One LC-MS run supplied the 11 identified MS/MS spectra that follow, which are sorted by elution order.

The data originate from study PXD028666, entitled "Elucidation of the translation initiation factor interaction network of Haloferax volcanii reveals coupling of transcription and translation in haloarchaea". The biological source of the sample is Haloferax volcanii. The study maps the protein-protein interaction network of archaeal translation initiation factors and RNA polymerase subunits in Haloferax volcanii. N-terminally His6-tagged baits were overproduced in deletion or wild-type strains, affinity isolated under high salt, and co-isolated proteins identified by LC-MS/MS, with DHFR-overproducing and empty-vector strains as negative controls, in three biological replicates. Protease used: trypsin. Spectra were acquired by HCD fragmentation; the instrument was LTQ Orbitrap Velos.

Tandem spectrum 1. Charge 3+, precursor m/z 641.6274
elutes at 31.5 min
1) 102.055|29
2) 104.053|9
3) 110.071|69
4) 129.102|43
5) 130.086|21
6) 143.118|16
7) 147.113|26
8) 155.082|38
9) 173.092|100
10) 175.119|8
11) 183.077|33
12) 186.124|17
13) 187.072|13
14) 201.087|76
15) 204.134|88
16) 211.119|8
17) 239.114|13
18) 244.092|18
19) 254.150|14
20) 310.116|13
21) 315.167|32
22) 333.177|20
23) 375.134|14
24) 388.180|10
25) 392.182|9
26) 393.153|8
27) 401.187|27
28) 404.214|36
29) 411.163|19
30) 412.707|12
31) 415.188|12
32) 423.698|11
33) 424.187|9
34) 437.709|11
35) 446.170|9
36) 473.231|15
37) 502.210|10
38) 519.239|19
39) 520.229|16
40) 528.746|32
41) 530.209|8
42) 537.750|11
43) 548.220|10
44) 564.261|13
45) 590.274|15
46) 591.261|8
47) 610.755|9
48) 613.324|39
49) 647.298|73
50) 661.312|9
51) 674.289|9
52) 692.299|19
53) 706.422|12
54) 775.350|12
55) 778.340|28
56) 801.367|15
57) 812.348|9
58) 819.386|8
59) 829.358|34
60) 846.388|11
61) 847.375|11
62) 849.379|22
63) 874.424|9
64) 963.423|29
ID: EAVGDHTHINAMGADAEGK
P(correct): 99%
Lower-ranked matches: none in contention
Assigned peaks: 147.113: y1+ | 204.134: y2+ | 333.177: y3+ | 404.214: y4+ | 519.239: y5+ | 590.274: y6+ | 647.298: y7+ | 778.340: y8+ | 849.379: y9+ | 963.423: y10+ | 201.087: b2+ | 847.375: b8+ | 424.187: b8++ | 537.750: b10++ | 129.102: y1-H2O+ | 130.086: y1-NH3+ | 186.124: y2-H2O+ | 315.167: y3-H2O+ | 502.210: y5-NH3+ | 775.350: y15-NH3++ | 183.077: b2-H2O+ | 591.261: b6-H2O+ | 692.299: b7-H2O+ | 829.358: b8-H2O+ | 415.188: b8-H2O++ | 528.746: b10-H2O++ | 564.261: b11-H2O++ | 102.055: a1+ | 173.092: a2+ | 187.072: internal AD | 211.119: internal HT-CO | 239.114: internal HT | 244.092: internal GAD | 310.116: internal GDH | 375.134: internal MGAD | 411.163: internal GDHT | 104.053: imm M | 110.071: imm H

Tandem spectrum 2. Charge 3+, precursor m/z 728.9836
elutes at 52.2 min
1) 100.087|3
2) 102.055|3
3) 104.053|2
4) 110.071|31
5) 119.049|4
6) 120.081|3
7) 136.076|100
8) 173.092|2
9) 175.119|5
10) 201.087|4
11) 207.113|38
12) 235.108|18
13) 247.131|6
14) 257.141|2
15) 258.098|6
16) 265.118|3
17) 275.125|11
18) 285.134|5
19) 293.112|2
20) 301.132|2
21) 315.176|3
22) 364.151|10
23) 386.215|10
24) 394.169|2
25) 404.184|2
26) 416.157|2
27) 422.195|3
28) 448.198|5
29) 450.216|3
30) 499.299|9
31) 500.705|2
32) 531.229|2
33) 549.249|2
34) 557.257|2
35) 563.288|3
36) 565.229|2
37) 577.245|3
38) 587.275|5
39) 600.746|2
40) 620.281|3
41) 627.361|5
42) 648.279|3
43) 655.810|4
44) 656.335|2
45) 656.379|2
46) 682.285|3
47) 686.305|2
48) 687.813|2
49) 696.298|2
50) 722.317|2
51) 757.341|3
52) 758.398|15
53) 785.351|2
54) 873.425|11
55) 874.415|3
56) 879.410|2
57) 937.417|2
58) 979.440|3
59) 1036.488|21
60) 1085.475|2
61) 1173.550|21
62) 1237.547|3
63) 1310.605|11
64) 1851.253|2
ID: YAEYFHHHYDMQLAGM[Oxidation]R
P(correct): 95%
Lower-ranked matches: none in contention
Assigned peaks: 175.119: y1+ | 450.216: y4+ | 563.288: y5+ | 937.417: y8+ | 1237.547: y10+ | 687.813: y11++ | 235.108: b2+ | 364.151: b3+ | 1085.475: b8+ | 682.285: b10++ | 315.176: y3-CH4SO+ | 386.215: y4-CH4SO+ | 499.299: y5-CH4SO+ | 627.361: y6-CH4SO+ | 758.398: y7-CH4SO+ | 873.425: y8-CH4SO+ | 1036.488: y9-CH4SO+ | 1173.550: y10-CH4SO+ | 1310.605: y11-CH4SO+ | 655.810: y11-CH4SO++ | 207.113: a2+ | 173.092: internal AE-CO | 201.087: internal AE | 247.131: internal HH-CO | 257.141: internal FH-CO | 265.118: internal EY-CO | 275.125: internal HH | 285.134: internal FH | 293.112: internal EY | 301.132: internal HY | 416.157: internal HYD | 422.195: internal FHH | 448.198: internal YFH | 577.245: internal EYFH | 102.055: imm E | 104.053: imm M | 110.071: imm H | 120.081: imm F | 136.076: imm Y

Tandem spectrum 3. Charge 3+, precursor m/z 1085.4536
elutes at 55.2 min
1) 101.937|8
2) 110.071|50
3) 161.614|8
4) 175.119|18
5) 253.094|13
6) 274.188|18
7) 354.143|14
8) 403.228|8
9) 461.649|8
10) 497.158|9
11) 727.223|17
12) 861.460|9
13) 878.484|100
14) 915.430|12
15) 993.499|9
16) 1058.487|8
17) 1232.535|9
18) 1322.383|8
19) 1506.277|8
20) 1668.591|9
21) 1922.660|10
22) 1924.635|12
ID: [Acetyl]-SDHDDDGYEM[Oxidation]PDREEFQHDPLGHAEVR
P(correct): 90%
Lower-ranked matches: none in contention
Assigned peaks: 175.119: y1+ | 274.188: y2+ | 403.228: y3+ | 878.484: y8+ | 993.499: y9+ | 497.158: b4+ | 727.223: b6+ | 861.460: y8-NH3+ | 354.143: a3+ | 253.094: internal DH | 110.071: imm H

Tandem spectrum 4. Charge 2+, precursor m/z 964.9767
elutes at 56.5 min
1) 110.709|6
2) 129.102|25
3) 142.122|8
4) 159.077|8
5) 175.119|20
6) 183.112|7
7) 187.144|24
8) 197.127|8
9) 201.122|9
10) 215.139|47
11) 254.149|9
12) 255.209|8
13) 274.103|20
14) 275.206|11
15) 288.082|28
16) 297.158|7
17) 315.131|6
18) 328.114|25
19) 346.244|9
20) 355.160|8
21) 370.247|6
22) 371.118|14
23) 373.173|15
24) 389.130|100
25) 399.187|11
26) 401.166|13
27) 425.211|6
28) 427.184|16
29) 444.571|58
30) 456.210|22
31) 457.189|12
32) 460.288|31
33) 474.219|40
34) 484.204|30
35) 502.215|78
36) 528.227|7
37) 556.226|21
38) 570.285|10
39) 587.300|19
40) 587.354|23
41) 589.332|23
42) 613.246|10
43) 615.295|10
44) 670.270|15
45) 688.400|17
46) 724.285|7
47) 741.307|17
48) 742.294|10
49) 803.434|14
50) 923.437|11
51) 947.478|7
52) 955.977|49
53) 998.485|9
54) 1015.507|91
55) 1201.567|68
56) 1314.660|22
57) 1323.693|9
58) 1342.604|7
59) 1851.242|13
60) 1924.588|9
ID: ITGDDIIGEPDDVENAKK
P(correct): 99%
Lower-ranked matches: none in contention
Assigned peaks: 275.206: y2+ | 346.244: y3+ | 460.288: y4+ | 589.332: y5+ | 688.400: y6+ | 803.434: y7+ | 1015.507: y9+ | 1201.567: y11+ | 1314.660: y12+ | 215.139: b2+ | 502.215: b5+ | 615.295: b6+ | 129.102: y1-H2O+ | 998.485: y9-NH3+ | 197.127: b2-H2O+ | 254.149: b3-H2O+ | 484.204: b5-H2O+ | 187.144: a2+ | 474.219: a5+ | 587.300: a6+ | 955.977: parent-H2O++ | 159.077: internal TG | 274.103: internal TGD | 288.082: internal GDD | 315.131: internal ENA | 328.114: internal PDD | 389.130: internal TGDD | 401.166: internal GDDI | 427.184: internal PDDV | 556.226: internal PDDVE | 670.270: internal PDDVEN

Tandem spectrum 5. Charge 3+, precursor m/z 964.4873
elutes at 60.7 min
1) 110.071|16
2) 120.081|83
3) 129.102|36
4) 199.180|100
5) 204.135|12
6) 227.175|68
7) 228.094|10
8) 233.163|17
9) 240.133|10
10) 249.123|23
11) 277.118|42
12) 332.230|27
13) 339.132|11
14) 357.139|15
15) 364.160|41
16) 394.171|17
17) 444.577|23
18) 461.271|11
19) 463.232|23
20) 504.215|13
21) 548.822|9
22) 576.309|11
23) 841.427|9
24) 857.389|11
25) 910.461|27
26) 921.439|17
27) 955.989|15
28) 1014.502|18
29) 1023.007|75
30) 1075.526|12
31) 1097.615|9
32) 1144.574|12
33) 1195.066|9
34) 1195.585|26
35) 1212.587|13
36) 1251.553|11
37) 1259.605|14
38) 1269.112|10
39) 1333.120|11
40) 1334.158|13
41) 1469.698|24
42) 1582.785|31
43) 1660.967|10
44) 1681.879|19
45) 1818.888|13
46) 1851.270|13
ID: LLFETGSVPEHVIEQHREEAEEKGK
P(correct): 99%
Lower-ranked matches: none in contention
Assigned peaks: 204.135: y2+ | 332.230: y3+ | 461.271: y4+ | 1075.526: y9+ | 1212.587: y10+ | 1469.698: y12+ | 1582.785: y13+ | 1681.879: y14+ | 841.427: y14++ | 1818.888: y15+ | 1023.007: y17++ | 1144.574: y20++ | 1259.605: y22++ | 1333.120: y23++ | 227.175: b2+ | 129.102: y1-H2O+ | 1195.585: y10-NH3+ | 1014.502: y17-NH3++ | 199.180: a2+ | 249.123: internal FE-CO | 277.118: internal FE | 364.160: internal PEH | 463.232: internal VPEH | 110.071: imm H | 120.081: imm F

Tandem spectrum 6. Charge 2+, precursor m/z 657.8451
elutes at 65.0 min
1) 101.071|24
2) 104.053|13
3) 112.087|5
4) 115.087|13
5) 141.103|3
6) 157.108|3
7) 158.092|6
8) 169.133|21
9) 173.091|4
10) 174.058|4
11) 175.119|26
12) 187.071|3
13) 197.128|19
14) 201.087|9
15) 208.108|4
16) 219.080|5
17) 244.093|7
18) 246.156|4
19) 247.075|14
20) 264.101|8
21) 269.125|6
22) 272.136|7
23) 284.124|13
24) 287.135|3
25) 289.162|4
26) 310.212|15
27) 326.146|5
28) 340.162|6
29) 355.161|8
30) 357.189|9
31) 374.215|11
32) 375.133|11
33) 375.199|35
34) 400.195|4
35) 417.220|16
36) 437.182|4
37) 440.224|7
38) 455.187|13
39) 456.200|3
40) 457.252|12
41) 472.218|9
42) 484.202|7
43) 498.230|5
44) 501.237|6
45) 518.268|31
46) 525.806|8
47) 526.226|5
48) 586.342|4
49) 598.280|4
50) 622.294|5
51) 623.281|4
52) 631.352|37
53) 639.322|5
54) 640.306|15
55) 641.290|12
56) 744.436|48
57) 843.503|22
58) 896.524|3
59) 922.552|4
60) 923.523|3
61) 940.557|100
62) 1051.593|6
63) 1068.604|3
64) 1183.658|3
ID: MDQPVLLTGAGGR
P(correct): 99%
Lower-ranked matches: none in contention
Assigned peaks: 175.119: y1+ | 289.162: y3+ | 417.220: y5+ | 518.268: y6+ | 631.352: y7+ | 744.436: y8+ | 843.503: y9+ | 940.557: y10+ | 247.075: b2+ | 375.133: b3+ | 157.108: y1-H2O+ | 158.092: y1-NH3+ | 272.136: y3-NH3+ | 400.195: y5-NH3+ | 501.237: y6-NH3+ | 922.552: y10-H2O+ | 923.523: y10-NH3+ | 1051.593: y11-NH3+ | 525.806: y11-H2O++ | 219.080: a2+ | 169.133: internal PV-CO | 197.128: internal PV | 244.093: internal DQ | 287.135: internal TGAG | 310.212: internal PVL | 101.071: imm Q | 104.053: imm M | 112.087: imm R-NH3

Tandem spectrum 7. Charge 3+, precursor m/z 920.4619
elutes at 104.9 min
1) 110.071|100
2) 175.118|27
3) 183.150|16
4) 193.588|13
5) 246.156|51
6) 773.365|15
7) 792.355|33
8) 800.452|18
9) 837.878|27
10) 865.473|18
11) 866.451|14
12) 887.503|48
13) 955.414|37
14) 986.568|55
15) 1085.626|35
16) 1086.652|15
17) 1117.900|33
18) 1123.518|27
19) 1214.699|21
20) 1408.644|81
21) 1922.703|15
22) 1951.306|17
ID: EYVREDYPAVADHEVVSALVAAAER
P(correct): 90%
Lower-ranked matches: none in contention
Assigned peaks: 175.118: y1+ | 800.452: y8+ | 887.503: y9+ | 986.568: y10+ | 1085.626: y11+ | 792.355: b6+ | 955.414: b7+ | 1123.518: b9+ | 1408.644: b12+ | 773.365: b13++ | 837.878: b14++ | 110.071: imm H

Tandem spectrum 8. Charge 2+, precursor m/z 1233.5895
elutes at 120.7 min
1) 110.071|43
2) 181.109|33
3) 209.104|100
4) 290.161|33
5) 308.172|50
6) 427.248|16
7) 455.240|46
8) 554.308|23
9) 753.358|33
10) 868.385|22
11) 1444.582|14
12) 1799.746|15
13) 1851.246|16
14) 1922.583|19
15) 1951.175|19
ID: HAVFVLGNALATAMSDDEFSSAGR
P(correct): 90%
Lower-ranked matches: none in contention
Assigned peaks: 753.358: y7+ | 868.385: y8+ | 209.104: b2+ | 308.172: b3+ | 455.240: b4+ | 554.308: b5+ | 290.161: b3-H2O+ | 181.109: a2+ | 427.248: a4+ | 110.071: imm H

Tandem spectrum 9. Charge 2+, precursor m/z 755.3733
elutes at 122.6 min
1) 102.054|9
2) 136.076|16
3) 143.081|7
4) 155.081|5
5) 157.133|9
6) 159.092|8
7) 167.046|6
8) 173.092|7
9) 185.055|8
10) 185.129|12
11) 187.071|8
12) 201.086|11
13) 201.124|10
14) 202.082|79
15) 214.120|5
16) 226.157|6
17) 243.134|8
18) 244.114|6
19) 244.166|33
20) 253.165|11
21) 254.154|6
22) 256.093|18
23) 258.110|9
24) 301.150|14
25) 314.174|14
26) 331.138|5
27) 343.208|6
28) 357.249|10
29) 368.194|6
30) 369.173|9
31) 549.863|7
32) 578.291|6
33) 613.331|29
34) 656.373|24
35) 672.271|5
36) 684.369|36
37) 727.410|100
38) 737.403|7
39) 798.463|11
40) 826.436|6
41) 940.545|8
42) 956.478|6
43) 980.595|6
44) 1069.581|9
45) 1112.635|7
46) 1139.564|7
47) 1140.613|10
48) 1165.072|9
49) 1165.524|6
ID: SNVYMDLSGWLPK
P(correct): 90%
Lower-ranked matches: none in contention
Assigned peaks: 244.166: y2+ | 357.249: y3+ | 202.082: b2+ | 301.150: b3+ | 226.157: y2-H2O+ | 185.055: b2-NH3+ | 331.138: internal SGW | 136.076: imm Y | 159.092: imm W

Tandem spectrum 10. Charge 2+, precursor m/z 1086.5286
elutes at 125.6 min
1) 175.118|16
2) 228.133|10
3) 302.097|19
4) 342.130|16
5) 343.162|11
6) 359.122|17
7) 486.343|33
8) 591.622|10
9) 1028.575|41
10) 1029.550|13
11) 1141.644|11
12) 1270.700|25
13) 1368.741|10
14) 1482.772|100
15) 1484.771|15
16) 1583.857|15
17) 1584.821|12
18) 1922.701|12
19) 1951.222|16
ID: VGADDMTPDEIAENIDVIVR
P(correct): 90%
Lower-ranked matches: none in contention
Assigned peaks: 175.118: y1+ | 486.343: y4+ | 1028.575: y9+ | 1141.644: y10+ | 1270.700: y11+ | 1482.772: y13+ | 1583.857: y14+ | 228.133: b3+ | 343.162: b4+ | 302.097: internal ADD | 342.130: internal PDE | 359.122: internal GADD

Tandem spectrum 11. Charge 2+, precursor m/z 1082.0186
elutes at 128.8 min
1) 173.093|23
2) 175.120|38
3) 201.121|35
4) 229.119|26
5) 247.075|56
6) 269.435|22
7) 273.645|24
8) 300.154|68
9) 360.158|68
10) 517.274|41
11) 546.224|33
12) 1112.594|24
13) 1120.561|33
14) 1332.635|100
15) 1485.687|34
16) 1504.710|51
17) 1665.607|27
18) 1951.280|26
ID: MDIADIATPDFIEVDVNER
P(correct): 90%
Lower-ranked matches: none in contention
Assigned peaks: 175.120: y1+ | 517.274: y4+ | 1120.561: y9+ | 1332.635: y11+ | 1504.710: y13+ | 247.075: b2+ | 360.158: b3+ | 546.224: b5+ | 173.093: internal AT | 201.121: internal DI-CO | 229.119: internal DI | 300.154: internal DIA